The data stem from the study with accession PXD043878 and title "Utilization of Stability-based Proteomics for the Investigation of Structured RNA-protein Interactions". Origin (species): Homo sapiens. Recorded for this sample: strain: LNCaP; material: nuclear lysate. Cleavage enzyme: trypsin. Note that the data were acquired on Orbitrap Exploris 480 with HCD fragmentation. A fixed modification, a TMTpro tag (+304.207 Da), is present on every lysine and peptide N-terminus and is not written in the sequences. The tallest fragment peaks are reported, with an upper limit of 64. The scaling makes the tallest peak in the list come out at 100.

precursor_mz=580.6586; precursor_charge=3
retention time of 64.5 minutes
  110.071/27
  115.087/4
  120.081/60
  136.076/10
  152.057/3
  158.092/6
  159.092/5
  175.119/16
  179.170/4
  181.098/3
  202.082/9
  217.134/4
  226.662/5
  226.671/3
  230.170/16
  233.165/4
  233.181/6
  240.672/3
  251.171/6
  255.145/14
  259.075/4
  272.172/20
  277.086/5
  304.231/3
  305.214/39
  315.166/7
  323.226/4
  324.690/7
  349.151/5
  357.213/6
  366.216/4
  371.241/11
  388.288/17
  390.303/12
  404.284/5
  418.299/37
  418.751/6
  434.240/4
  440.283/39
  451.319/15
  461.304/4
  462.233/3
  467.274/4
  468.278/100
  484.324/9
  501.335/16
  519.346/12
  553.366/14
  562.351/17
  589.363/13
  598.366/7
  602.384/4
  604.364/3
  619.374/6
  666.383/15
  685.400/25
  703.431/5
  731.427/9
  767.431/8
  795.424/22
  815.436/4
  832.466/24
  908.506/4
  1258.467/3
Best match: ITM[Oxidation]ELFSNIVPR [0.99]
Molecular formula: C72[13C]7H131N17[15N]2O22S
Monoisotopic mass: 1738.9612 Da
Mass error: -4.2 ppm
Intensity explained: 49%
Cleavages seen: 11 of 11
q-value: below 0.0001
Species: Homo sapiens
Precursor neutral mass: 1738.954 Da
Stretches of unproven order: none
Peak identities: 120.081 is imm. F, 158.092 is y1-NH3+, 175.119 is y1+, 255.145 is y2-NH3+, 272.172 is y2+, 305.214 is intact tag, 315.166 is int(SNI), 349.151 is int(FSN), 371.241 is y3+, 390.303 is a1+, 418.299 is b1+, 462.233 is int(LFSN), 484.324 is y4+, 501.335 is b2-H2O+, 519.346 is b2+, 598.366 is y5+, 602.384 is b3-CH4SO+, 666.383 is b3+, 685.400 is y6+, 731.427 is b4-CH4SO+, 767.431 is a4+, 795.424 is b4+, 815.436 is y7-NH3+, 832.466 is y7+, 908.506 is b5+